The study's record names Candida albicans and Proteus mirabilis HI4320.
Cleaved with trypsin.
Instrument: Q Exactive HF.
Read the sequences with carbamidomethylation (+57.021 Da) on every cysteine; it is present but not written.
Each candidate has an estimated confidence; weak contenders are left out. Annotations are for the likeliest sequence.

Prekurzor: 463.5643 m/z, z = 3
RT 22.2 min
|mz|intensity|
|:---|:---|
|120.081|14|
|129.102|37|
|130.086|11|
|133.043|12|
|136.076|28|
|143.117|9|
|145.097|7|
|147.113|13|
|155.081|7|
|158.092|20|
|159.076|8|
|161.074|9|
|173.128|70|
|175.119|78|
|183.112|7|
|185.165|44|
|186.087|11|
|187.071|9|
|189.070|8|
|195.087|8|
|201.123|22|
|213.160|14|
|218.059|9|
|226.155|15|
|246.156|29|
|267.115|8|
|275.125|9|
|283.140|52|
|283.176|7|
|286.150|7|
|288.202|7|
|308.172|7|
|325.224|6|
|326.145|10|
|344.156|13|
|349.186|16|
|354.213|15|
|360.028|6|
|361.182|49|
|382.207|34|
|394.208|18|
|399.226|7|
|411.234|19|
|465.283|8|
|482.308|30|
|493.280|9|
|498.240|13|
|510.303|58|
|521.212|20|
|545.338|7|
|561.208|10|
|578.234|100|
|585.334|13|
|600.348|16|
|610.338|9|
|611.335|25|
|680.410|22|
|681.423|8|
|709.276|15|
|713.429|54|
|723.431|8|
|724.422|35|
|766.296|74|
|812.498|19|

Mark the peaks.
y1 (175.119) | y3 (361.182) | y4 (521.212) | y5 (578.234) | y6 (709.276) | y7 (766.296) | b2 (226.155) | b3 (283.176) | b4 (411.234) | b5 (510.303) | b7 (680.410) | y1-17 (158.092) | y2-18 (286.150) | y3-17 (344.156) | y5-17 (561.208) | b4-17 (394.208) | b5-17 (493.280) | a5 (482.308) | int(PGQ) (283.140) | int(PGQV) (382.207) | immonium C(cam) (133.043)

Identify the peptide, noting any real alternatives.
KPGQVIGMGCGER
Confidence: 99%
Close rivals: none

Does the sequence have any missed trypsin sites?
The peptide contains none.

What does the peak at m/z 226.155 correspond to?
m/z 226.155 = b2; the first 2 residues (KP), charge 1+.

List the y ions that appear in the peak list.
y1, y3, y4, y5, y6 and y7.

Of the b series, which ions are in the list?
b2, b3, b4, b5 and b7.